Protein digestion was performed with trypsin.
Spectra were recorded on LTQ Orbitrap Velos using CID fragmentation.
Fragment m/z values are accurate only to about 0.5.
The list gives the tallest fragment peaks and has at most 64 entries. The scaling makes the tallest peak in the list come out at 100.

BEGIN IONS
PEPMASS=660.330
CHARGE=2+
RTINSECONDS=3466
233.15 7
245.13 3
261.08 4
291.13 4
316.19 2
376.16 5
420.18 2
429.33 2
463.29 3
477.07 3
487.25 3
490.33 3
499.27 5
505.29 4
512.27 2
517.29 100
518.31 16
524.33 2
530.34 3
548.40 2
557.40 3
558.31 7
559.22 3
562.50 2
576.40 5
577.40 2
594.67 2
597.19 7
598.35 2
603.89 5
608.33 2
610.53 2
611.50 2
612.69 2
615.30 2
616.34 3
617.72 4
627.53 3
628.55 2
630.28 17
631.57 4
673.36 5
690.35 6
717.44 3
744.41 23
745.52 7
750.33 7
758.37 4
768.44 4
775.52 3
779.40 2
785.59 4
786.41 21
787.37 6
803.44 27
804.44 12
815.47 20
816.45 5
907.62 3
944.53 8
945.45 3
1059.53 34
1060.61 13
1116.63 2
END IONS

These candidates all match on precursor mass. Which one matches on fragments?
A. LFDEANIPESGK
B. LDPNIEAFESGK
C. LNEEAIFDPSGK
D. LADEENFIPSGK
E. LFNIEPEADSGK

The answer is A.

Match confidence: secure
Identified fragments:
233.15 a2
291.13 y3
376.16 b3
420.18 y4
487.25 b4-18
499.27 y5-18
505.29 b4
517.29 y5
518.31 y5 M+1
530.34 y10^2+
548.40 a5
558.31 b5-18
559.22 b5-18 M+1
576.40 b5
577.40 b5 M+1
630.28 y6
673.36 b6-17
690.35 b6
744.41 y7
745.52 y7 M+1
786.41 b7-17
787.37 b7-17 M+1
803.44 b7
804.44 b7 M+1
815.47 y8
816.45 y8 M+1
944.53 y9
945.45 y9 M+1
1059.53 y10
1060.61 y10 M+1
1116.63 b10